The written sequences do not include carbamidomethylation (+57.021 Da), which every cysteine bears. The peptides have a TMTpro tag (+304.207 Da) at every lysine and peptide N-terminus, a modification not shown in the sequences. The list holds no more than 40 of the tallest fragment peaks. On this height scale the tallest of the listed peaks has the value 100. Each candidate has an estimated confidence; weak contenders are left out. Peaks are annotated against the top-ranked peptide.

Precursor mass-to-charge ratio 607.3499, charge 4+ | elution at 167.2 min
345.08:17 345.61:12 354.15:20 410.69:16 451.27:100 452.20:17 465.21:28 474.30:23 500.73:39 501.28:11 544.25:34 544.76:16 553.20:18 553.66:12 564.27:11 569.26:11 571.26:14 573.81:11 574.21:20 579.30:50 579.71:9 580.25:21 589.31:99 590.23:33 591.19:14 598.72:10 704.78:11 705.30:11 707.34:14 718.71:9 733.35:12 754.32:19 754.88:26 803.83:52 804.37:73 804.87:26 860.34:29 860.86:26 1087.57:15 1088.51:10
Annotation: y(1) = 451.27; y(2) = 579.30; y(3) = 707.34; y(10)^2 = 704.78; b(4) = 733.35; b(8)^2 = 553.20; b(12)^2 = 754.88; b(13)^2 = 804.37; b(14)^2 = 860.34; b(8)-H2O = 1087.57; b(8)-H2O^2 = 544.25; y(1) isotope = 452.20; b(8)-H2O isotope = 1088.51
Peptide candidates: {"ALEDITASIAM[Oxidation]AVIQQK": "good, 90%"}
Modified residues: oxidation on M11
Precursor mass error: -1.7 ppm
Share of listed intensity explained: 41%
Backbone bonds with an ion: 8 of 16
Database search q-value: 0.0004
Source protein: Gem-associated protein 4 (GEMIN4, P57678)
Residues: 398-414
Organism: Homo sapiens
Order not shown by the fragments: A1-D4, I5-A7, I9-A12

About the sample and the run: Taxonomy: Homo sapiens. Ramos cells treated with competitors (50 µM, 3 h) then alkyne probes (10 µM, 1 h); lysate click-conjugated to biotin-azide, streptavidin-enriched, on-bead trypsin digest, TMT labelled, fractionated; C18 nanoLC, Orbitrap MS3-based TMT quantification. Sample details: strain: Ramos; material: cells; extract: streptavidin enrichment of probe-labelled proteins (protein-directed ABPP); method: TMT multiplex, MS3, Orbitrap; multiplexed conditions: DMSO or competitors FWG-1A, FWG-1B, FWG-2A, FWG-2B (50 µM, 3 h) followed by alkyne probes FWG-3A, FWG-3B, FWG-4A, FWG-4B (10 µM, 1 h); fraction: 10. Digestion: trypsin. The data were collected using CID fragmentation. Fragment tolerance: 0.5 m/z.